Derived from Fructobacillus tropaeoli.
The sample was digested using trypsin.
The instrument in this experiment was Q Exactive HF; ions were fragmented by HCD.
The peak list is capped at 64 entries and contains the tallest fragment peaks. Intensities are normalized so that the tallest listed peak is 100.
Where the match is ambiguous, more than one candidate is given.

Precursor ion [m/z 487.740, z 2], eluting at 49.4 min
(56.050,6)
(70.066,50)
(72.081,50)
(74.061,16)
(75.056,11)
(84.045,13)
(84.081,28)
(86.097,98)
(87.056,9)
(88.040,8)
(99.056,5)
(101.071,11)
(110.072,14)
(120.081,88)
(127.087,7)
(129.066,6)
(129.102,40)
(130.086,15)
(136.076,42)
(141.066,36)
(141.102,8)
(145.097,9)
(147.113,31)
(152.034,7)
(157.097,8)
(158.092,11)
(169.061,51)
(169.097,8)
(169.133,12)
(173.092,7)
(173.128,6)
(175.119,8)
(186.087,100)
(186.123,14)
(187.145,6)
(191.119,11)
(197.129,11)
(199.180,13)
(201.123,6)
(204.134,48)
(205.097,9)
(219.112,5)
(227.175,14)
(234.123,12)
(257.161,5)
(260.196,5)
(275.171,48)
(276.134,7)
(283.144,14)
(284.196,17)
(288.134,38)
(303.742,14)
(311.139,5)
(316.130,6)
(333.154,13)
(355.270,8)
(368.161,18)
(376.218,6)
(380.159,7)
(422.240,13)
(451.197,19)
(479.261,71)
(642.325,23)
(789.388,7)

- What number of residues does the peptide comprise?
  A total of 9 residues.

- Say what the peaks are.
  147.113 [y1], 204.134 [y2], 275.171 [y3], 422.240 [y4], 479.261 [y5], 642.325 [y6], 789.388 [y7], 186.087 [b2], 333.154 [b3], 129.102 [y1-H2O], 130.086 [y1-NH3], 186.123 [y2-H2O], 257.161 [y3-H2O], 169.061 [b2-NH3], 316.130 [b3-NH3], 158.092 [a2], 101.071 [internal AG-CO], 129.066 [internal AG], 191.119 [internal FA-CO], 205.097 [internal GF], 219.112 [internal FA], 276.134 [internal GFA], 283.144 [internal FY-CO], 311.139 [internal FY], 368.161 [internal FYG], 84.081 [Imm-K-NH3], 87.056 [Imm-N], 120.081 [Imm-F], 136.076 [Imm-Y]

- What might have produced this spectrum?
  ANFYGFAGK
Match confidence: secure, 99%